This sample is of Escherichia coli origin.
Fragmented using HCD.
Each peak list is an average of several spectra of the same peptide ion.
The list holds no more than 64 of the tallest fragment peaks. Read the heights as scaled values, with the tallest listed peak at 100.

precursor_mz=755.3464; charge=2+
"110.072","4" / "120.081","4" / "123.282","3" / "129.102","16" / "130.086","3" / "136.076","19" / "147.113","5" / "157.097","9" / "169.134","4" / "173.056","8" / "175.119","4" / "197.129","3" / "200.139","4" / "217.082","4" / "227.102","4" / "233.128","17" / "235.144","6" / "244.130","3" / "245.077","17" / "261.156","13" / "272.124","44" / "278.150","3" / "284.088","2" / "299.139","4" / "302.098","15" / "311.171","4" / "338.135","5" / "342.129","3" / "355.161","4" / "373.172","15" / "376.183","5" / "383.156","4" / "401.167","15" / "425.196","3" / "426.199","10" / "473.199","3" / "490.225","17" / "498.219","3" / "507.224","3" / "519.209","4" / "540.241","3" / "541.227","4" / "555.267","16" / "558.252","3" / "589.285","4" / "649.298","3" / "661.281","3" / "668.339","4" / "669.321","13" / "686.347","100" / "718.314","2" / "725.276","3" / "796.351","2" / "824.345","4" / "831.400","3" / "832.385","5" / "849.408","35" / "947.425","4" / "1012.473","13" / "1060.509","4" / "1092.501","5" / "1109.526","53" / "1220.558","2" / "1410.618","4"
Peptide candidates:
  VGDEPYYPVNDNK	0.99
Explained intensity: 85%
Backbone bonds with an ion: 11 of 12
Stretches of unproven order: P8-V9
What each peak is:
"110.072","4" none / "120.081","4" none / "123.282","3" none / "129.102","16" a(2) / "130.086","3" y(1)-NH3 / "136.076","19" Imm-Y / "147.113","5" y(1) / "157.097","9" b(2) / "169.134","4" int. PV-CO / "173.056","8" int. GD / "175.119","4" none / "197.129","3" int. PV / "200.139","4" none / "217.082","4" int. DE-CO / "227.102","4" int. EP / "233.128","17" none / "235.144","6" none / "244.130","3" a(3) / "245.077","17" int. DE / "261.156","13" y(2) / "272.124","44" b(3) / "278.150","3" none / "284.088","2" int. GDE-H2O / "299.139","4" none / "302.098","15" int. GDE / "311.171","4" int. PVN / "338.135","5" none / "342.129","3" int. DEP / "355.161","4" none / "373.172","15" a(4) / "376.183","5" y(3) / "383.156","4" b(4)-H2O / "401.167","15" b(4) / "425.196","3" none / "426.199","10" int. PVND / "473.199","3" y(4)-NH3 / "490.225","17" y(4) / "498.219","3" b(5) / "507.224","3" none / "519.209","4" none / "540.241","3" int. PVNDN / "541.227","4" none / "555.267","16" y(9)++ / "558.252","3" none / "589.285","4" none / "649.298","3" none / "661.281","3" b(6) / "668.339","4" y(6)-H2O / "669.321","13" y(6)-NH3 / "686.347","100" y(6) / "718.314","2" none / "725.276","3" none / "796.351","2" a(7) / "824.345","4" b(7) / "831.400","3" y(7)-H2O / "832.385","5" y(7)-NH3 / "849.408","35" y(7) / "947.425","4" none / "1012.473","13" y(8) / "1060.509","4" none / "1092.501","5" y(9)-NH3 / "1109.526","53" y(9) / "1220.558","2" y(10)-H2O / "1410.618","4" y(12)